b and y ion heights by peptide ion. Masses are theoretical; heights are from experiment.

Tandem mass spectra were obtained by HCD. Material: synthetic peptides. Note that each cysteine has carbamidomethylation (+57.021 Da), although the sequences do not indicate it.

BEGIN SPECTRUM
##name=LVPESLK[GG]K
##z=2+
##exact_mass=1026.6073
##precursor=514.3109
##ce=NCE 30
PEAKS
[147.113,10] y1
[213.160,60] b2
[389.251,20] y2
[408.235,999] y6 2+
[457.769,10] y7 2+
[502.335,10] y3
[589.367,110] y4
[718.409,60] y5
[815.462,260] y6
END SPECTRUM

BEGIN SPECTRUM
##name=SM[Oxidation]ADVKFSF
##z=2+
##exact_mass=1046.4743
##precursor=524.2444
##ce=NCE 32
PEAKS
[166.086,740] y1
[235.075,999] b2
[253.118,481] y2
[306.112,204] b3
[400.187,92] y3
[421.139,204] b4
[441.705,37] b8 2+
[480.728,92] y8 2+
[520.207,148] b5
[528.282,481] y4
[627.350,426] y5
[742.377,389] y6
[795.371,166] b7
[813.414,980] y7
[882.403,130] b8
END SPECTRUM

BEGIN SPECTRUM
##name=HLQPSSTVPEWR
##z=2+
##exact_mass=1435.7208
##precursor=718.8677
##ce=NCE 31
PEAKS
[175.119,60] y1
[251.150,649] b2
[361.198,959] y2
[379.209,170] b3
[529.767,40] y9 2+
[587.294,170] y4
[686.362,30] y5
[787.410,30] y6
[850.442,20] b8
[874.442,40] y7
[961.474,70] y8
[1058.526,999] y9
[1076.537,30] b10
[1186.585,440] y10
[1299.669,120] y11
END SPECTRUM

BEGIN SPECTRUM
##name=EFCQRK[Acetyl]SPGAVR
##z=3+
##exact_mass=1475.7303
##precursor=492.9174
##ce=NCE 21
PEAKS
[250.153,310] y5 2+
[277.118,30] b2
[293.669,40] y6 2+
[345.224,20] y3
[402.246,100] y4
[446.211,20] b6 2+
[456.772,160] y8 2+
[489.727,80] b7 2+
[499.299,999] y5
[520.802,200] y9 2+
[586.331,120] y6
[600.817,400] y10 2+
[674.351,40] y11 2+
[756.436,30] y7
[978.446,20] b7
END SPECTRUM